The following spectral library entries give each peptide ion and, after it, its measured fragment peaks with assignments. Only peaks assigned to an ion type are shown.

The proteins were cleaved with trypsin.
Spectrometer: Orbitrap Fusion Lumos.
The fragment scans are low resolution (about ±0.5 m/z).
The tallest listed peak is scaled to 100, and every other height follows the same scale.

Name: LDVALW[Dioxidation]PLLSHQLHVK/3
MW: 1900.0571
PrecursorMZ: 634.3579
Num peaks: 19
129.15 39 y1-H2O
147.20 28 y1
200.22 100 b4^2+
211.17 41 b2-H2O
228.22 42 y2-H2O
229.21 97 b2
328.32 27 b3
383.28 25 y3
399.24 31 b4
586.38 88 y10^2+
606.42 45 y5-H2O
695.41 33 y11^2+
752.12 69 y12^2+
787.54 69 y13^2+
837.19 39 y14^2+
848.49 46 y7
894.52 32 y15^2+
961.50 26 y8
1171.68 59 y10
Confidence in the match: highly likely, 90%